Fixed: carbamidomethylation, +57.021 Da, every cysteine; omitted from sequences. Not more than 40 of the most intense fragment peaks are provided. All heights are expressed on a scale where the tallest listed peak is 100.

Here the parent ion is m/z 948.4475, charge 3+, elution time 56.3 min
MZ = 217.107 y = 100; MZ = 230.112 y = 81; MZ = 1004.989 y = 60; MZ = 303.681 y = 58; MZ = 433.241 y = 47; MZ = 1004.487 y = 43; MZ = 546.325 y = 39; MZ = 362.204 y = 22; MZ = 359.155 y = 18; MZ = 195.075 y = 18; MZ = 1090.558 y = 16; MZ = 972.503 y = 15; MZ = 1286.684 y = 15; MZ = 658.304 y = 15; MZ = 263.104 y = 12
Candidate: TQEFDSQPSETDKLM(+15.99)TNDTIIASQK (0.90)
Mods: oxidation on M15
Formula: C118H191N31O48S
Monoisotopic mass: 2842.3178 Da
Mass error: +1.0 ppm
Species: Streptococcus mutans
Neutral mass: 2842.321 Da
Fragment annotation:
230.112,b2+
263.104,FD internal
359.155,b3+
362.204,y3+
433.241,y4+
546.325,y5+
658.304,PSETDK internal
972.503,y9-NH3+
1004.487,y18++
1004.989,y18++ M+1
1090.558,y10+
1286.684,y12-CH4SO+

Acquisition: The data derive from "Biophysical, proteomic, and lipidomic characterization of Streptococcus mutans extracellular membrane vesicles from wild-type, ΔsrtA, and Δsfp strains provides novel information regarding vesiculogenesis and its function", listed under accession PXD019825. The biological material was derived from Streptococcus mutans serotype C. The sample: material: cytoplasmic membrane; medium: Terleckyj defined medium; genotype: wild type. Proteins were cut into peptides with trypsin. The mass spectrometer used for acquisition was Q Exactive HF.